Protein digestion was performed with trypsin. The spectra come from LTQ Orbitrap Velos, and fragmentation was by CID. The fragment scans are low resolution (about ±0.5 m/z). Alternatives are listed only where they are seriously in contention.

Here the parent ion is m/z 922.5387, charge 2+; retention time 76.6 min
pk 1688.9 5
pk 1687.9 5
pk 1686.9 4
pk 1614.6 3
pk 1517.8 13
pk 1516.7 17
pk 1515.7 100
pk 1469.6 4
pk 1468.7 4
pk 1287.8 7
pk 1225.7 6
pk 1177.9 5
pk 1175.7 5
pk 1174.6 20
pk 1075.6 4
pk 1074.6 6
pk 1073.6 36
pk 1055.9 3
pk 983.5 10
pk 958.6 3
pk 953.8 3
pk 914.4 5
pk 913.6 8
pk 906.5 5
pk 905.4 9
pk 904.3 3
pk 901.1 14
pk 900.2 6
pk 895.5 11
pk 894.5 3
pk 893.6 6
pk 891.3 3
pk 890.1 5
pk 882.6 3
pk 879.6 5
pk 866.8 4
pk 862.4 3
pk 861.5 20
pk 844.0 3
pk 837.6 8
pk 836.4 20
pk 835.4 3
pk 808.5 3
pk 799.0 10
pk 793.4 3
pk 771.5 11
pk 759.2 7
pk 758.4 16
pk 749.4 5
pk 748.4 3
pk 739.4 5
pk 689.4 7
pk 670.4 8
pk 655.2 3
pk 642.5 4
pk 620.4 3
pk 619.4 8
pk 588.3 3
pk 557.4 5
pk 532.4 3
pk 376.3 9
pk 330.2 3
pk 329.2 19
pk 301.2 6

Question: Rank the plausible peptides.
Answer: (tmt)-VPMITPDLESGVK(tmt)
How sure: 99%

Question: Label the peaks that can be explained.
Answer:
| m/z | ion |
|---|---|
| 376.3 | y1 |
| 532.4 | y3 |
| 619.4 | y4 |
| 748.4 | y5 |
| 861.5 | y6 |
| 1073.6 | y8 |
| 1174.6 | y9 |
| 1287.8 | y10 |
| 1515.7 | y12 |
| 758.4 | y12²⁺ |
| 329.2 | b1 |
| 557.4 | b3 |
| 670.4 | b4 |
| 771.5 | b5 |
| 983.5 | b7 |
| 1225.7 | b9 |
| 1468.7 | b12 |
| 958.6 | y7-H2O |
| 301.2 | a1 |
| 642.5 | a4 |
| 913.6 | prec-H2O²⁺ |
| 620.4 | y4 iso1 |
| 862.4 | y6 iso1 |
| 1074.6 | y8 iso1 |
| 1175.7 | y9 iso1 |
| 1469.6 | b12 iso1 |
| 1516.7 | y12 iso1 |

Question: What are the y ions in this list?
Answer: y1, y3, y4, y5, y6, y8, y9, y10 and y12.

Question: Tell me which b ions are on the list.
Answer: b1, b3, b4, b5, b7, b9 and b12.

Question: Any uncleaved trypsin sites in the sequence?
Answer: Zero missed sites.